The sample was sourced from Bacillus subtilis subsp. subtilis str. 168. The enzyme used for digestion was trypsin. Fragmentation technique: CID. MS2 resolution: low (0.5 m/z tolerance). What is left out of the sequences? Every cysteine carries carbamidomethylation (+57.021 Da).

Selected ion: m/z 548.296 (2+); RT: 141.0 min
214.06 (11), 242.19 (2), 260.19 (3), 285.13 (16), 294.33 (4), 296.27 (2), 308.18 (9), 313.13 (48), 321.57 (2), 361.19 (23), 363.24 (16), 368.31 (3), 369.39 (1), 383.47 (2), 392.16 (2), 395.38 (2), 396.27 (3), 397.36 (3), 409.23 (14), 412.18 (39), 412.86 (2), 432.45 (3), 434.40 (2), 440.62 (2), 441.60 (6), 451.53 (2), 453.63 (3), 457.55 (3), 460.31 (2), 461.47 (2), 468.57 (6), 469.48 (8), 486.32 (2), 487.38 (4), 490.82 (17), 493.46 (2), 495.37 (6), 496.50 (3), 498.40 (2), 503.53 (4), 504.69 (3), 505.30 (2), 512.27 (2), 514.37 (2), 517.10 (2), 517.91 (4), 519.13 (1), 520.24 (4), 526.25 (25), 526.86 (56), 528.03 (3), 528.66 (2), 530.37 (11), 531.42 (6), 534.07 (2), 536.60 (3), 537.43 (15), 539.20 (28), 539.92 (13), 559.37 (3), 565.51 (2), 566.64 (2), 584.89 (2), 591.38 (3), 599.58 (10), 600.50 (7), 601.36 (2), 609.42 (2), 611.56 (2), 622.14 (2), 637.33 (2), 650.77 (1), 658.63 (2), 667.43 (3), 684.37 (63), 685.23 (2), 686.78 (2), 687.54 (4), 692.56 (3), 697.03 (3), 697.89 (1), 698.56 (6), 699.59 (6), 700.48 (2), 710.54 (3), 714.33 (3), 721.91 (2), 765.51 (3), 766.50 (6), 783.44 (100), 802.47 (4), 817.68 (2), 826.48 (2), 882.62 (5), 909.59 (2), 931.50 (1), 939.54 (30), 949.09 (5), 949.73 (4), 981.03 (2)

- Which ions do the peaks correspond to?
  b2 at 214.06, a3 at 285.13, y2 at 294.33, b3 at 313.13, y3 at 409.23, b4 at 412.18, y4-NH3 at 520.24, y4 at 537.43, precursor-H2O^2+ at 539.20, b5 at 559.37, y5 at 684.37, y5 isotope at 685.23, b6 at 687.54, y6-H2O at 765.51, y6 at 783.44, b7 at 802.47, y7 at 882.62, y8 at 939.54

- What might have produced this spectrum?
  (+43.01)-IGVVFQDFK
Estimated confidence: probable, 90%

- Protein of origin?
  Cell division ATP-binding protein FtsE (ftsE, O34814), residues 81 to 89.

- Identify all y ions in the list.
  y2, y3, y4, y5, y6, y7 and y8.

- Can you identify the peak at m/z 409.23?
  The peak at m/z 409.23 is the ion y3, which here means the last 3 residues (DFK), charge 1+.

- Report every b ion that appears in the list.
  b2, b3, b4, b5, b6 and b7.